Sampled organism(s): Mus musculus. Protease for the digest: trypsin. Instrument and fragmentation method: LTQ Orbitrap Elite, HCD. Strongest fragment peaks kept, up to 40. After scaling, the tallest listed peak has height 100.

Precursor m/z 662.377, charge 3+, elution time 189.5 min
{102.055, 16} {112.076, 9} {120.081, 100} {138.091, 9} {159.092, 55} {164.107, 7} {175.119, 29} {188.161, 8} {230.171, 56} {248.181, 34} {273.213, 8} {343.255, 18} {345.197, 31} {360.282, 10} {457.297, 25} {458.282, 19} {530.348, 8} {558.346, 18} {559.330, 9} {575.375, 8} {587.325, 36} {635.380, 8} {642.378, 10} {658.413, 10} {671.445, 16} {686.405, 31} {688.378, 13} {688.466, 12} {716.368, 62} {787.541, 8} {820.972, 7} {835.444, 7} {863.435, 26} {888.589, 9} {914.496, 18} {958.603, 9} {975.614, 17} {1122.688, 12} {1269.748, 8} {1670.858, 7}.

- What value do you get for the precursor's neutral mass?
  1984.109 Da; that is (m/z − 1.00728) times 3.

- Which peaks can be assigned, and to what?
  102.055 [imm E]; 120.081 [imm F]; 175.119 [y1]; 230.171 [tag ion]; 345.197 [b1]; 458.282 [b2]; 559.330 [a3]; 587.325 [b3]; 635.380 [y9^2]; 671.445 [y4-17]; 688.378 [a4]; 688.466 [y4]; 716.368 [b4]; 787.541 [y5]; 820.972 [y12^2]; 835.444 [a5]; 863.435 [b5]; 888.589 [y6]; 975.614 [y7]; 1122.688 [y8]; 1269.748 [y9]

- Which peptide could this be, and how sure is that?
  {"(tmt)-DLEEFFSTVGK(tmt)VR": 0.99}